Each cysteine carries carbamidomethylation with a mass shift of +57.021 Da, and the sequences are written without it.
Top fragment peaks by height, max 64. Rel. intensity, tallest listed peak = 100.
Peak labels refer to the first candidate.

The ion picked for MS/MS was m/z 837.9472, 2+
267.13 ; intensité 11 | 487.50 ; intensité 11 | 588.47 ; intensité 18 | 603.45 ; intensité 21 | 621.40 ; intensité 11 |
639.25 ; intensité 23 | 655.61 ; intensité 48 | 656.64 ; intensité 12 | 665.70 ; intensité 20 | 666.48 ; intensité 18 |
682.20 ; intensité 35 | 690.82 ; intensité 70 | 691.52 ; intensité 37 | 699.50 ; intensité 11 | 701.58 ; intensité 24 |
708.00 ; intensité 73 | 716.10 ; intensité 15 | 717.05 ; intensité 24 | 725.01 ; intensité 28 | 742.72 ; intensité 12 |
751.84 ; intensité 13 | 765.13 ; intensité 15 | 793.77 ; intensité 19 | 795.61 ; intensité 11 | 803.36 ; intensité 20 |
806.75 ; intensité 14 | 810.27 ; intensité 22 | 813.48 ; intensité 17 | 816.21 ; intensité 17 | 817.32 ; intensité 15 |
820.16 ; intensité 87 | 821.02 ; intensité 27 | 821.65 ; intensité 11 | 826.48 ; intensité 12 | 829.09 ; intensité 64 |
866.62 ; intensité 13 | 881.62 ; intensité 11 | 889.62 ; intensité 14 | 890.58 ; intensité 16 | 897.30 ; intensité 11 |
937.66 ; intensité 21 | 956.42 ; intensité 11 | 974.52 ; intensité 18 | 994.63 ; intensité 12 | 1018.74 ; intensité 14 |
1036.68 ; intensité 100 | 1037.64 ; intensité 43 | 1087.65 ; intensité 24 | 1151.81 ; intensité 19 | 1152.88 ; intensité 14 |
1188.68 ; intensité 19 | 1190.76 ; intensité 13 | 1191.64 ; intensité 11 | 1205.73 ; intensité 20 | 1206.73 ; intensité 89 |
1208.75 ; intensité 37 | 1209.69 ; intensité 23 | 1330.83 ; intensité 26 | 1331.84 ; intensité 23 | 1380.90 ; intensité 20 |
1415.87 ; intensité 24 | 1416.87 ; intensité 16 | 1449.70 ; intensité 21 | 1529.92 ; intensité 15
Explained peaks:
- 487.50: y4
- 588.47: y5 +T
- 701.58: y6 +I
- 1036.68: y9 +PTH
- 1151.81: y10 +D
- 1208.75: y11 +G
- 655.61: y12²⁺ +T
- 1380.90: y13 +A
- 690.82: y13²⁺
- 639.25: b6
- 974.52: b9 +PTH
- 1087.65: b10 +I
- 1188.68: b11 +T
- 1415.87: b13 +NI
- 1018.74: y9-H2O
- 1190.76: y11-H2O
- 682.20: y13-H2O²⁺
- 621.40: b6-H2O
- 956.42: b9-H2O
- 829.09: parent-H2O²⁺
- 1037.64: y9+i
- 1152.88: y10+i
- 1191.64: y11-H2O+i
- 1209.69: y11+i
- 1416.87: b13+i
Suggested sequence: FFATGDPTHITNIIK, confident, 99%
Theoretical neutral mass: 1673.8777 Da; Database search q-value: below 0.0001; Precursor neutral mass: 1673.880 Da; Residues the ladder does not order: P7-H9, N12-I13, I14-K15

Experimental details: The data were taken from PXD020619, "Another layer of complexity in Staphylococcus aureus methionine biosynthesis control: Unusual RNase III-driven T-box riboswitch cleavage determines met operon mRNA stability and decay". Derived from Staphylococcus aureus subsp. aureus str. Newman. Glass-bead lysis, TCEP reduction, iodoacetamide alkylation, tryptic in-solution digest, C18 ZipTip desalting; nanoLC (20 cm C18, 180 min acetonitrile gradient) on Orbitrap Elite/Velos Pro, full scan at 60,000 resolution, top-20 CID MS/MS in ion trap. Proteins were subjected to digestion with trypsin. The technique used to fragment the peptides was CID. Low-resolution MS/MS; allow 0.5 m/z on fragment masses.